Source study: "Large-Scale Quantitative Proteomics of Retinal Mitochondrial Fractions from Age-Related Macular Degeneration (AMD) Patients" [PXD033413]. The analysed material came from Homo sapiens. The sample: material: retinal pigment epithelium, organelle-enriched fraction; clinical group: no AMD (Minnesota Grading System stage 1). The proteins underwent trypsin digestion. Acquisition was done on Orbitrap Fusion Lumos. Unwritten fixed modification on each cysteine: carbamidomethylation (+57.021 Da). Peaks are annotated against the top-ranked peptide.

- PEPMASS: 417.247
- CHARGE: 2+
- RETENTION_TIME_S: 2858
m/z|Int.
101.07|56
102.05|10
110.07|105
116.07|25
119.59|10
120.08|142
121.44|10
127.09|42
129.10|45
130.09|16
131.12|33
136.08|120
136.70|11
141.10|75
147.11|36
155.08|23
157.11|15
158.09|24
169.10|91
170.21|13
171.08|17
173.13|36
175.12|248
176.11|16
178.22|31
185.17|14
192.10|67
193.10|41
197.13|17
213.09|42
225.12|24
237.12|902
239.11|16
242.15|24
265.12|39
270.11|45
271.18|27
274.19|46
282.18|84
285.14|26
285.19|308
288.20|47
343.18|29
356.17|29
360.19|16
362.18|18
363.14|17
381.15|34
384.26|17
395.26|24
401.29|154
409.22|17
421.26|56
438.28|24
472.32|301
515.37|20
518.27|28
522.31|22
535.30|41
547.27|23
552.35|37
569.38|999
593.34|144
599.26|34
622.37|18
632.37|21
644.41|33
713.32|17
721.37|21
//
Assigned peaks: 175.12 (y1), 288.20 (y2), 401.29 (y3), 472.32 (y4), 569.38 (y5), 285.19 (y5 2+), 265.12 (b2), 157.11 (y1-H2O), 158.09 (y1-NH3), 271.18 (y2-NH3), 552.35 (y5-NH3), 237.12 (a2), 141.10 (int PA-CO), 169.10 (int PA), 282.18 (int PAL), 395.26 (int PALI), 136.08 (immonium Y)
Candidate: TYPALIR (0.99)
Modified residues: none | Chemical formula: C39H64N10O10 | Explained intensity: 67% | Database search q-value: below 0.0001 | Source protein: Retinal-specific phospholipid-transporting ATPase ABCA4 (ABCA4, P78363) | Location: 1537-1543 | Species: Homo sapiens | Neutral mass: 832.479 Da | Stretches of unproven order: T1-Y2